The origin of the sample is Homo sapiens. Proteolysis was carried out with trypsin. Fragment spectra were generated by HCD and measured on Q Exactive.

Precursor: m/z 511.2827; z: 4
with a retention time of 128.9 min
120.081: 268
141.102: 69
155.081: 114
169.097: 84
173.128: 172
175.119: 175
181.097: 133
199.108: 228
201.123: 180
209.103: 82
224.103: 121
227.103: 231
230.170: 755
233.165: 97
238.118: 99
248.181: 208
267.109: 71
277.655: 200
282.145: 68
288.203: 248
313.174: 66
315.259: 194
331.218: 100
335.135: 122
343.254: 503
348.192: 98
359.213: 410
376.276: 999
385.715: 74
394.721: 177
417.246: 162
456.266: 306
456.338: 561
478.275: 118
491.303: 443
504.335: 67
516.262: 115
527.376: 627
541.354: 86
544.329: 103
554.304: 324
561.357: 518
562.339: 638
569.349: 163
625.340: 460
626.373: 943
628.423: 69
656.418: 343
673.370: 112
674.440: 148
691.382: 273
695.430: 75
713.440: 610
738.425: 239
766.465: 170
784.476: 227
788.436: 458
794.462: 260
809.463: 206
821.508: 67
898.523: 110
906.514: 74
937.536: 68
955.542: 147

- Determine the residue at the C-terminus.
  Lysine (K).

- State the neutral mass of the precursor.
  2041.102 Da, from (m/z − 1.00728) × 4.

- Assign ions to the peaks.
  376.276 = y1+ | 230.170 = cleaved tag | 562.339 = y3+ | 527.376 = b3+ | 713.440 = b5+ | 456.338 = b2+ | 343.254 = b1+ | 788.436 = y5+ | 491.303 = y2+ | 656.418 = b4+ | 691.382 = y4+ | 227.103 = internal-PE | 199.108 = internal-PT | 784.476 = b6+ | 315.259 = a1+ | 394.721 = y5++ | 766.465 = b6-H2O+ | 955.542 = b8+ | 181.097 = internal-PT-H2O | 155.081 = internal-GP | 673.370 = y4-H2O+ | 898.523 = b7+ | 544.329 = y3-H2O+ | 695.430 = b5-H2O+ | 385.715 = y5-H2O++ | 628.423 = a4+ | 937.536 = b8-H2O+

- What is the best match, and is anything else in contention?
  * [TMT6plex]-IIAEGANGPTTPEADK[TMT6plex] [99%]

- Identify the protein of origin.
  Glutamate dehydrogenase 2, mitochondrial (GLUD2, P49448), residues 400 to 415; the same sequence is also encoded elsewhere (other genes: 1).